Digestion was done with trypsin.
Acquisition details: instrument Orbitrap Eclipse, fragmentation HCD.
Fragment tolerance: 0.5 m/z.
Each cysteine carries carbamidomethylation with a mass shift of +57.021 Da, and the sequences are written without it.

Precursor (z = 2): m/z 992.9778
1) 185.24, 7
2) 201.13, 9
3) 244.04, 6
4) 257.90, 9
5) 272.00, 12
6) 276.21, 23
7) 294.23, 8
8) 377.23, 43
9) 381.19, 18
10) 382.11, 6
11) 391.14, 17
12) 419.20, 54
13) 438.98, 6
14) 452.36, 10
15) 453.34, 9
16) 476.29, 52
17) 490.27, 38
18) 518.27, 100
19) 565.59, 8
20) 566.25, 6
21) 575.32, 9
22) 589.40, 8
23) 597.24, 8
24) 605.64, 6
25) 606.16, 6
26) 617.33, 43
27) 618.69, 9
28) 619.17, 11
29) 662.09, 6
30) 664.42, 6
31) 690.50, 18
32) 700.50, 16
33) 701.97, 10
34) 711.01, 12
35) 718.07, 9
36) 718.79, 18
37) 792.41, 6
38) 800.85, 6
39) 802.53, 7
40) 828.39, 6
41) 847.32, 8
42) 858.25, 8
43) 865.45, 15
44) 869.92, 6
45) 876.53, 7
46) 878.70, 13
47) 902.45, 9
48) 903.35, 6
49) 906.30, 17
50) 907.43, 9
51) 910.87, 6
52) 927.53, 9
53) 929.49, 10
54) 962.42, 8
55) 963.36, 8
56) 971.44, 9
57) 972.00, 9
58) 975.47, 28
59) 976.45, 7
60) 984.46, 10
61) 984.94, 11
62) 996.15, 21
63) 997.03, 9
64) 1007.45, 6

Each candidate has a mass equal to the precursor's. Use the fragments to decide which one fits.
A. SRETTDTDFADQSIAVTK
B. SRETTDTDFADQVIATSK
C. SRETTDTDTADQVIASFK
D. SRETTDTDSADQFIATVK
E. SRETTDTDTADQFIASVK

(C)
Series b and y, matched ions: 5 for A, 6 for B, 15 for C, 5 for D and 11 for E.

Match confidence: confident
Annotated peaks: {"244.04": "b2", "276.21": "y2-H2O", "294.23": "y2", "381.19": "y3", "382.11": "y3 isotope", "452.36": "y4", "490.27": "y9++", "565.59": "y5", "575.32": "b5", "664.42": "y6", "690.50": "b6", "711.01": "b13++", "792.41": "y7", "906.30": "b8", "1007.45": "b9"}